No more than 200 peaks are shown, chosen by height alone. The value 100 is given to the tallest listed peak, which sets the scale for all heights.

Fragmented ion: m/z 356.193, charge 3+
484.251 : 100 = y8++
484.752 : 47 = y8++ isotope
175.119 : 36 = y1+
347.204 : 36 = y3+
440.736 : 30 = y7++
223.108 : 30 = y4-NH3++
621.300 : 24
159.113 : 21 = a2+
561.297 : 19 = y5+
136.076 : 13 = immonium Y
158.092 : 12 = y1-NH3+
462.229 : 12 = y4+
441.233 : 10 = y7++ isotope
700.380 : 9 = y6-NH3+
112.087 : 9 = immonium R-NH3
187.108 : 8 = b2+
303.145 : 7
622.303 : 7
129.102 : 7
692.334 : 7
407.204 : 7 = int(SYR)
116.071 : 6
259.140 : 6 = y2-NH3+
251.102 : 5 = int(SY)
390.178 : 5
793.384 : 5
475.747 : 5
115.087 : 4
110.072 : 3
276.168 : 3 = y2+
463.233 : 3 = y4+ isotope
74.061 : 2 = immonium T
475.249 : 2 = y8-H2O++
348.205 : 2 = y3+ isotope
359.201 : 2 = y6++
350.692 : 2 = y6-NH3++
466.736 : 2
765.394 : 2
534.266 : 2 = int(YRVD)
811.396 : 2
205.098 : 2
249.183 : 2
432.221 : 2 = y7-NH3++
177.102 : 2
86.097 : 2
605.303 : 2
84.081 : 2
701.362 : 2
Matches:
- VSYRVDATR [99%]
Modifications: none | Intensity explained: 81% | Bonds covered: 8 of 8 | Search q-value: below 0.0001 | Neutral mass: 1065.557 Da | Order not shown by the fragments: none

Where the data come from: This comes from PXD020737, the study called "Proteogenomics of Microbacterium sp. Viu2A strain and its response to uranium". Source organism: Microbacterium sp. Recorded for this sample: strain: Viu2A. Peptides were generated by digestion with trypsin. The instrument was Q Exactive HF.